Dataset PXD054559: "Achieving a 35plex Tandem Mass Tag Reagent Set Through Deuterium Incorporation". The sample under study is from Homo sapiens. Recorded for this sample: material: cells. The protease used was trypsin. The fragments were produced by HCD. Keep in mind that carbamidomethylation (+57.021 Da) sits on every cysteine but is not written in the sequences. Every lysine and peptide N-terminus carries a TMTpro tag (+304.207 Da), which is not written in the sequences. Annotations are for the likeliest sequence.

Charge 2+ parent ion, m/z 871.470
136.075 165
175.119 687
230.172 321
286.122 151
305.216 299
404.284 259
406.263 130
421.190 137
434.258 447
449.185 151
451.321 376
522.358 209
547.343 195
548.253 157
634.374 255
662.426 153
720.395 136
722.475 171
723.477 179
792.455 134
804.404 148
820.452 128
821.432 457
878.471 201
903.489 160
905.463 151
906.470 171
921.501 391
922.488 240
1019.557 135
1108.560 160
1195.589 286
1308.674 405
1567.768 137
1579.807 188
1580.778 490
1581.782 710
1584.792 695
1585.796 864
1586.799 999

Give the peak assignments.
{"imm Y": 136.08, "y1+": 175.12, "internal PMG": 286.12, "tag ion": 305.22, "a1+": 406.26, "b1+": 434.26, "internal PMGY": 449.19, "b2+": 547.34, "internal PMGYV": 548.25, "b3+": 634.37, "a4+": 792.46, "y7-NH3+": 804.40, "b4+": 820.45, "y7+": 821.43, "b5-H2O+": 903.49, "y8-NH3+": 905.46, "y8-NH3+ 13C": 906.47, "b5+": 921.50, "y8+": 922.49, "y9+": 1108.56, "y10+": 1195.59, "y11+": 1308.67}

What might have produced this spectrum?
ELSWTPMGYVVR
Assignment confidence: 0.99
Alternative assignments: nothing close

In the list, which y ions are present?
y1, y7, y8, y9, y10 and y11.

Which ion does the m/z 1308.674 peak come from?
The ion observed at m/z 1308.674 is y11+. It represents the last 11 residues (LSWTPMGYVVR), charge 1+.

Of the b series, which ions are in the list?
b1, b2, b3, b4 and b5.